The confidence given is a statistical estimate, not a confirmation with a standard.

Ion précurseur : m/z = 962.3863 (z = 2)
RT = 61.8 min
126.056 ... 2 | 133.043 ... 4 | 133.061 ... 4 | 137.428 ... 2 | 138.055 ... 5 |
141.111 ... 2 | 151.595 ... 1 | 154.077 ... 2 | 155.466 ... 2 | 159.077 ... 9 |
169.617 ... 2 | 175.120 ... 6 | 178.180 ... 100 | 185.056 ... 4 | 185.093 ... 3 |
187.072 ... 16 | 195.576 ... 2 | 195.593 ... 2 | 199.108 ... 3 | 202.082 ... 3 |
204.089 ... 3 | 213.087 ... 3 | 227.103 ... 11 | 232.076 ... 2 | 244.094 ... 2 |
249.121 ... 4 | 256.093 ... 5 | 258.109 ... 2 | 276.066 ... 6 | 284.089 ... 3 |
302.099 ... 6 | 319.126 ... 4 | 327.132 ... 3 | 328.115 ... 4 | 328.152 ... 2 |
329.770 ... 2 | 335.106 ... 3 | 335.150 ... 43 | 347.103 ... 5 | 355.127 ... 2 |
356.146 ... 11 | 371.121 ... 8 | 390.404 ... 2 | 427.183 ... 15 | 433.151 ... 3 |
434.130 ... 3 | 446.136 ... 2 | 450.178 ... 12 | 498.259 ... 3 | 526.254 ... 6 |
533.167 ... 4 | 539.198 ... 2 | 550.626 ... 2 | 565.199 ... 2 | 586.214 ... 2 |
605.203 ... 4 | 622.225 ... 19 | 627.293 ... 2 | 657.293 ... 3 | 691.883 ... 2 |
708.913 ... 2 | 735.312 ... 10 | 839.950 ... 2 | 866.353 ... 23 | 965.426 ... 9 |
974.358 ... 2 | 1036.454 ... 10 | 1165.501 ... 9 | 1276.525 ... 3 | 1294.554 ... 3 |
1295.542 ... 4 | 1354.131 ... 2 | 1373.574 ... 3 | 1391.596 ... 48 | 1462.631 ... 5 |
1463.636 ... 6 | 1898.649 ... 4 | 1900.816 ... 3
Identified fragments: imm. C(cam) = 133.043, a2+ = 159.077, y1+ = 175.120, b2+ = 187.072, internal-PE-CO = 199.108, internal-PE = 227.103, internal-C(+57.02)A = 232.076, internal-DC(+57.02) = 276.066, b3-H2O+ = 284.089, b3+ = 302.099, y2+ = 335.150, internal-ADC(+57.02) = 347.103, internal-PEE = 356.146, internal-APEE = 427.183, y3-NH3+ = 433.151, y3+ = 450.178, internal-PEEAV = 526.254, b5+ = 533.167, y4+ = 565.199, y5-NH3+ = 605.203, y5+ = 622.225, internal-PEEAVM = 657.293, y6+ = 735.312, y7+ = 866.353, y8+ = 965.426, y9+ = 1036.454, y10+ = 1165.501, y11-H2O+ = 1276.525, y11+ = 1294.554, y12-H2O+ = 1373.574, y12+ = 1391.596, y13+ = 1462.631, y13+ M+1 = 1463.636
Proposed peptides:
1. DADC(+57.02)APEEAVMIGDDC(+57.02)R (99%)
Calculated monoisotopic mass: 1922.7445 Da | Precursor mass error: +7.1 ppm | Share of listed intensity explained: 59% | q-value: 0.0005 | Source protein: Haloacid dehalogenase-like hydrolase domain-containing protein 2 (Hdhd2, Q3UGR5) | Position in protein: 191-207 | Species: Mus musculus | Precursor neutral mass: 1922.758 Da

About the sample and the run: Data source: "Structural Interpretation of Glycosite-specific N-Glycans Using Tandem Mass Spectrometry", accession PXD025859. Sample conditions: organism: Mus musculus; material: brain; treatment: fucosidase. Enzymatic digestion was performed using trypsin. The instrument in this experiment was Orbitrap Fusion Lumos; ions were fragmented by HCD.